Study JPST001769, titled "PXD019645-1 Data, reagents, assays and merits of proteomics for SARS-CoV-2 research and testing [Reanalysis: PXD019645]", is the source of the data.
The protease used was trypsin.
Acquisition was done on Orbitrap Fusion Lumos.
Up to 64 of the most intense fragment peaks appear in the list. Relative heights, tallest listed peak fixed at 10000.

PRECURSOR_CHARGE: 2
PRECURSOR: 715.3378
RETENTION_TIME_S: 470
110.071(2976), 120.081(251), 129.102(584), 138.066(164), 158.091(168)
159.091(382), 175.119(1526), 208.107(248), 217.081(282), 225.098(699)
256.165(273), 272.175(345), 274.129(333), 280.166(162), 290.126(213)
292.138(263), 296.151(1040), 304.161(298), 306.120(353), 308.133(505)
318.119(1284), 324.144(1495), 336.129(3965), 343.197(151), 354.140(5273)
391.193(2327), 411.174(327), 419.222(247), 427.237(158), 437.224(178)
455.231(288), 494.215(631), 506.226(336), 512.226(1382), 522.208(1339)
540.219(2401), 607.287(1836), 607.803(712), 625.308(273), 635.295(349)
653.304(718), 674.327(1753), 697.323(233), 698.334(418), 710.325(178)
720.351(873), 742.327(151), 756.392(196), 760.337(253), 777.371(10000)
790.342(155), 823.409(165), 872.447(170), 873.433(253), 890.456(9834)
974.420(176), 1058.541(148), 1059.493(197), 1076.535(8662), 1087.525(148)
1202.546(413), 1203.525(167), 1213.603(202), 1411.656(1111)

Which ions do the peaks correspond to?
777.371 = y7; 890.456 = y8; 1076.535 = y9; 354.140 = b3; 336.129 = b3-H2O; 110.071 = H immonium; 540.219 = b4; 391.193 = y3; 175.119 = y1; 324.144 = HW internal; 512.226 = a4; 522.208 = b4-H2O; 296.151 = HW-CO internal; 720.351 = y6; 653.304 = b5; 225.098 = SH internal; 159.091 = W immonium; 635.295 = b5-H2O; 411.174 = SHW internal; 304.161 = y2; 217.081 = b2; 625.308 = a5; 873.433 = y8-NH3; 1213.603 = y10; 710.325 = b6; 872.447 = y8-H2O; 158.091 = y1-NH3; 823.409 = b7

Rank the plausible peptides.
ESHWIGLTDSER
Assignment confidence: 99%
Next best: none in contention

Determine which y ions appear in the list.
y1, y2, y3, y6, y7, y8, y9 and y10.